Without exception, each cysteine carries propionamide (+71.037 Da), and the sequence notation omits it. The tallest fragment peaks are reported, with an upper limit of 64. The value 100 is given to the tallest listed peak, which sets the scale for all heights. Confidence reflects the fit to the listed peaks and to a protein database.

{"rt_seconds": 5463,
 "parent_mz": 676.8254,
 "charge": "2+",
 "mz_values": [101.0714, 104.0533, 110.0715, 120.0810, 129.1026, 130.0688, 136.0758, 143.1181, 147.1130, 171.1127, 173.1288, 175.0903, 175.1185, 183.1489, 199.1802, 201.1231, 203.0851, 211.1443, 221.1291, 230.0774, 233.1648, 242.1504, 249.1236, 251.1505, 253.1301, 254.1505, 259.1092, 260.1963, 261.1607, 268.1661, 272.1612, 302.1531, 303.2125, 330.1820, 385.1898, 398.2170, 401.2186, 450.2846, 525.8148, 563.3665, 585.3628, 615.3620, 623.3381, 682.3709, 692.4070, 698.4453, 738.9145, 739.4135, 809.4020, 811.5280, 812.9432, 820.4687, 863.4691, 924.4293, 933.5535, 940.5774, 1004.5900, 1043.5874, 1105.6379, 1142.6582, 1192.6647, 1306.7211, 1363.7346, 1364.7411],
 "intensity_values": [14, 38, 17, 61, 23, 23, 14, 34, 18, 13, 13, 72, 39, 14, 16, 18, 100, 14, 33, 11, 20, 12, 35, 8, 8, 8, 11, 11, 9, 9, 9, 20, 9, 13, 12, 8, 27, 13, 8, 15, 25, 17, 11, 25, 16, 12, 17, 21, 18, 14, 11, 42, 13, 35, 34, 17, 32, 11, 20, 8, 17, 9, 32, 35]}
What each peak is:
- y1, 147.1130
- y2, 260.1963
- y5, 623.3381
- y7, 809.4020
- y8, 924.4293
- b2, 259.1092
- y1-H2O, 129.1026
- imm(Q), 101.0714
- imm(F), 120.0810
Matches:
* [Gln->pyro-Glu]-QFGIDGESFELK [very likely, 90%]
PTMs: cyclisation to pyroglutamate on the N-terminus; Monoisotopic mass: 1351.6296 Da; Mass error: +4.9 ppm; Matched intensity: 15%; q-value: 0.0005; From protein: RNA 3'-terminal phosphate cyclase-like protein (RCL1, Q9Y2P8); Position in protein: 142-153; Protein's organism: Homo sapiens; Observed mass: 1351.636 Da; Order not fixed by the main ion series: Q1-F2, G3-I4, G6-E7, S8-E10

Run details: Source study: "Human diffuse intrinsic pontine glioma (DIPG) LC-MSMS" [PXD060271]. Organism of origin: Homo sapiens. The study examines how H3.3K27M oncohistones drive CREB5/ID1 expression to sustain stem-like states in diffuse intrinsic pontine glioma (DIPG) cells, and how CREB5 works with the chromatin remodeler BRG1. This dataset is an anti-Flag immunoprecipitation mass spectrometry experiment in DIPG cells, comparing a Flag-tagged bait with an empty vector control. Peptides were generated by digestion with trypsin. Data were collected with HCD fragmentation on Q Exactive HF.